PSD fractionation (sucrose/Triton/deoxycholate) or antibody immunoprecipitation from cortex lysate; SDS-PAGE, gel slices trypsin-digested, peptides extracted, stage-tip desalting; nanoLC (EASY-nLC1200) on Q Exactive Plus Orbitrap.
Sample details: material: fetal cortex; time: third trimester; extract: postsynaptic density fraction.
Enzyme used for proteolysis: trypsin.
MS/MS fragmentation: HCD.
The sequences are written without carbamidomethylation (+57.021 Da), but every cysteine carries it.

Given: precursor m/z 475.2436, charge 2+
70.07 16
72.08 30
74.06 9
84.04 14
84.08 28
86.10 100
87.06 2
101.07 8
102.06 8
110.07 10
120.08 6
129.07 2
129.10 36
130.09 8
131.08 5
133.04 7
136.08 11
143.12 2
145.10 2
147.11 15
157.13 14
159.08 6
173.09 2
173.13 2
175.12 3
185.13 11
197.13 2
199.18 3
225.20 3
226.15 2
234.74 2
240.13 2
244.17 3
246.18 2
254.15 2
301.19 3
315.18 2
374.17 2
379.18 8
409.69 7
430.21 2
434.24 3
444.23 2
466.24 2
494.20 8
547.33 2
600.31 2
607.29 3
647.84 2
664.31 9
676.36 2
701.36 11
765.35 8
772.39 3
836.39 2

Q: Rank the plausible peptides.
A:
#1 LATGLDGM[+15.9949]R (prob. 0.99)

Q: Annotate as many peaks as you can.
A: 74.06 is imm T; 86.10 is imm L/I; 157.13 is a2+; 175.12 is y1+; 185.13 is b2+; 315.18 is y3-CH4SO+; 374.17 is y7-H2O++; 379.18 is y3+; 409.69 is y8-H2O++; 494.20 is y4+; 607.29 is y5+; 664.31 is y6+; 701.36 is y7-CH4SO+; 765.35 is y7+; 836.39 is y8+